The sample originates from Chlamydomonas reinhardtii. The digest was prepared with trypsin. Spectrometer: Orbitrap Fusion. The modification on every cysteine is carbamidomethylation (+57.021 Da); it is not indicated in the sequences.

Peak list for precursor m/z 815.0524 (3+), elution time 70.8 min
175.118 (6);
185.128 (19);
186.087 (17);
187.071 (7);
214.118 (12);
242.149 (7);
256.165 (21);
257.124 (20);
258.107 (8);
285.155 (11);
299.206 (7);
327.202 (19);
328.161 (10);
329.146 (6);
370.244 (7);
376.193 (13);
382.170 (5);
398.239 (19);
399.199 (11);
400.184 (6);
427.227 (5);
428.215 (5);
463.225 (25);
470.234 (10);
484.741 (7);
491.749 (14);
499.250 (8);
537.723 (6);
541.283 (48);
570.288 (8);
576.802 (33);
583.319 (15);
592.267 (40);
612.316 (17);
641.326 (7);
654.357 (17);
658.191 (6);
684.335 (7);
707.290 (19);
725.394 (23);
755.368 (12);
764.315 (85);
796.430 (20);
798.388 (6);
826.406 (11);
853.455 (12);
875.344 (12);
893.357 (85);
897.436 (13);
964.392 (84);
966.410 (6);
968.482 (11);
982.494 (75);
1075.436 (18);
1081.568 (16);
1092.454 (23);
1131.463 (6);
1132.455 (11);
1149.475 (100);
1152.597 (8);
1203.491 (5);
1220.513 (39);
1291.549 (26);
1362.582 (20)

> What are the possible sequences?
LAAAAGQAAAGEVAAAGQAEGDESGGSR
Assignment confidence: very strong, 99%

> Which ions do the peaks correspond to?
y_1 = 175.118, b_2 = 185.128, int. GQ = 186.087, int. GE = 187.071, int. AAA = 214.118, int. VAA = 242.149, b_3 = 256.165, int. AGQ = 257.124, int. AGE = 258.107, int. AAAA = 285.155, a_4 = 299.206, b_4 = 327.202, int. AAGQ = 328.161, int. QAE = 329.146, a_5 = 370.244, y_4 = 376.193, b_5 = 398.239, y_5 = 463.225, y_11-H2O(2+) = 537.723, b_7 = 583.319, y_6 = 592.267, b_8 = 654.357, y_7 = 707.290, b_9 = 725.394, y_8 = 764.315, b_10 = 796.430, b_11 = 853.455, y_9-H2O = 875.344, y_9 = 893.357, y_10 = 964.392, b_12 = 982.494, y_11-NH3 = 1075.436, b_13 = 1081.568, y_11 = 1092.454, y_12-H2O = 1131.463, y_12-NH3 = 1132.455, y_12 = 1149.475, b_14 = 1152.597, y_13-NH3 = 1203.491, y_13 = 1220.513, y_14 = 1291.549, y_15 = 1362.582

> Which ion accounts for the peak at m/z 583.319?
m/z 583.319 is assigned as b_7, that is, the first 7 residues (LAAAAGQ), charge 1+.

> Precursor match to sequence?
Error -0.7 ppm vs. calculated m/z 815.0530.

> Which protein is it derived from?
SnoaL-like domain-containing protein (CHLRE_11g478100v5, A8J728), residues 110 to 137.

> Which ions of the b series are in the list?
b2, b3, b4, b5, b7, b8, b9, b10, b11, b12, b13 and b14.